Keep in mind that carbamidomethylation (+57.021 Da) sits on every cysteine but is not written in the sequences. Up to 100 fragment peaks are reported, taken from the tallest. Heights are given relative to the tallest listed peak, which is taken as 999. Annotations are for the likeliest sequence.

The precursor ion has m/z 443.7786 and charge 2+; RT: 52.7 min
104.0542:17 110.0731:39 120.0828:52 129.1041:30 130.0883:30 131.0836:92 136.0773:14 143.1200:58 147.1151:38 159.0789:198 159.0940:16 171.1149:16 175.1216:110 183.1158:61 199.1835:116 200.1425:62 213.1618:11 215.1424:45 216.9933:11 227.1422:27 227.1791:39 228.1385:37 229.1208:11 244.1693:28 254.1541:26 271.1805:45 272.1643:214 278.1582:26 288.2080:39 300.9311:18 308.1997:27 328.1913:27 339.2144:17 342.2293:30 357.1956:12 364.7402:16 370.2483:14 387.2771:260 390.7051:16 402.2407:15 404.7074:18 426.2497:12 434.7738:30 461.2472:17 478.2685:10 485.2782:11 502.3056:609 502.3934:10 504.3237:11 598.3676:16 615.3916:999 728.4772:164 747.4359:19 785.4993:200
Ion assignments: y1 at 175.1216; y2 at 288.2080; y3 at 387.2771; y4 at 502.3056; y5 at 615.3916; y5^2 at 308.1997; y6 at 728.4772; y6^2 at 364.7402; y7 at 785.4993; b2 at 159.0789; b3 at 272.1643; y2-NH3 at 271.1805; y3-NH3 at 370.2483; y4-NH3 at 485.2782; y5-NH3 at 598.3676; b3-H2O at 254.1541; a2 at 131.0836; a3 at 244.1693; precursor-H2O^2 at 434.7738; int(GI-CO) at 143.1200; int(GI) at 171.1149; int(II-CO) at 199.1835; int(VL) at 213.1618; int(II) at 227.1791; int(ID) at 229.1208; int(IDV) at 328.1913
ID: TGIIDVLR
Match confidence: 99%
Calculated monoisotopic mass: 885.5284 Da
Mass error: +16.1 ppm
Matched intensity: 83%
Source protein: 3-phosphoshikimate 1-carboxyvinyltransferase (aroA, A0A2X0RXE0)
Measured neutral mass: 885.543 Da

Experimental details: Recorded for this sample: material: bacterial cells; medium: meat simulation medium; time: exponential growth phase. The enzyme used for digestion was trypsin. The fragmentation method was HCD, and the measurements were made on Q Exactive HF-X.